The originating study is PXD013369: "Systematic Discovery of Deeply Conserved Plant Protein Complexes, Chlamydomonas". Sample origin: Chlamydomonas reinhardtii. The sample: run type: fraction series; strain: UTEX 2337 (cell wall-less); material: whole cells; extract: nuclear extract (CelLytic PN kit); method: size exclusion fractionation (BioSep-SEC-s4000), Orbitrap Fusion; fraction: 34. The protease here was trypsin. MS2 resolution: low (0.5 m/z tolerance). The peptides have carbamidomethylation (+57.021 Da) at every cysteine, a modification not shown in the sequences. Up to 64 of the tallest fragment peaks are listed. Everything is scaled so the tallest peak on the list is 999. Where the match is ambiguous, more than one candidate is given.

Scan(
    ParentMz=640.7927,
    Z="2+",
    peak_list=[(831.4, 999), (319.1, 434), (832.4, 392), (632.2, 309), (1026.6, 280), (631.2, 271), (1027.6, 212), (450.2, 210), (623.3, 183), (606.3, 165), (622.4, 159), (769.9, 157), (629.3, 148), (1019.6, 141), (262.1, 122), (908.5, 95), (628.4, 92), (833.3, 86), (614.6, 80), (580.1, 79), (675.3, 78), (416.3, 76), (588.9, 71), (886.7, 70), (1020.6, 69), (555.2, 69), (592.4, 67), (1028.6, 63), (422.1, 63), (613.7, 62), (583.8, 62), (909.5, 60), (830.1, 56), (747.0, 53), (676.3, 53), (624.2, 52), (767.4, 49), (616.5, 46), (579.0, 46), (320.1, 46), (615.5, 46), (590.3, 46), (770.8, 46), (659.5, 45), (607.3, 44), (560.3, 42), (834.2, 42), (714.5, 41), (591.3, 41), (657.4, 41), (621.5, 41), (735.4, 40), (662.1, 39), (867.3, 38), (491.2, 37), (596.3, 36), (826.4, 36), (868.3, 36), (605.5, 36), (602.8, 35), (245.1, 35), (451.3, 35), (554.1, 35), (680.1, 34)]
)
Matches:
1. NFGMPQPNGYR (0.99)
Mods: none; Formula: C56H81N17O16S; Monoisotopic mass: 1279.5768 Da; Precursor error: -4.6 ppm; Protein match: acetyl-CoA carboxytransferase (CHLRE_12g519100v5, A8J646); Residues: 195-205
What each peak is: 606.3 is y(5) | 831.4 is y(7) +PQ | 1019.6 is y(9) +GM | 583.8 is y(10)^2 +F | 262.1 is b(2) +NF | 319.1 is b(3) +G | 450.2 is b(4) +M | 675.3 is b(6) +PQ | 245.1 is b(2)-NH3 | 657.4 is b(6)-H2O | 632.2 is precursor-H2O^2 | 451.3 is b(4) 13C | 607.3 is y(5) 13C | 832.4 is y(7) 13C | 1020.6 is y(9) 13C